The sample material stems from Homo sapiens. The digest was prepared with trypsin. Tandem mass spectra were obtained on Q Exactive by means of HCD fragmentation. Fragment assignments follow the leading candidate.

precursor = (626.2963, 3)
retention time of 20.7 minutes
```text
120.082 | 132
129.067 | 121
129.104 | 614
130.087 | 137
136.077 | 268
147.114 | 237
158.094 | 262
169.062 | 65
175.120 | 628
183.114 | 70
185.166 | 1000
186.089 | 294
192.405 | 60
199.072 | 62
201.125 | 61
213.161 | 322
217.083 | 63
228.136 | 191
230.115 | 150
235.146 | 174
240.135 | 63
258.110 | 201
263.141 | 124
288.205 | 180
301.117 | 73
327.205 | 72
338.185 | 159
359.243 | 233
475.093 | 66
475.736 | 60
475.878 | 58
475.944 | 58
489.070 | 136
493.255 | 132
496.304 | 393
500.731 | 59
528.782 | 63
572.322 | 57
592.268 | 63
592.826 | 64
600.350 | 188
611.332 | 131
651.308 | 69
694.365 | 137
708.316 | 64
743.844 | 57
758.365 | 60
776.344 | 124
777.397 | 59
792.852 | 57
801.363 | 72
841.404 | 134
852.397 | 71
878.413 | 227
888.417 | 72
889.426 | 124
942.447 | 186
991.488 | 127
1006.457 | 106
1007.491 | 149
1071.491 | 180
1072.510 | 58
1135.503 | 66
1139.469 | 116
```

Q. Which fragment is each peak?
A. a_2 at 185.166, y_1 at 175.120, y_4 at 496.304, b_2 at 213.161, y_1-NH3 at 158.094, y_3 at 359.243, y_2 at 288.205, y_9-CH4SO at 1071.491, y_6-CH4SO at 694.365, y_7-CH4SO at 841.404, y_5 at 611.332, y_8 at 1006.457, int(NAD) at 301.117, b_3 at 327.205, y_9 at 1135.503, y_6 at 758.365

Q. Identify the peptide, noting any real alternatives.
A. VLNADTQETM[Oxidation]M[Oxidation]DHALR
Confidence: 0.99

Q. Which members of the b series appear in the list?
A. b2 and b3.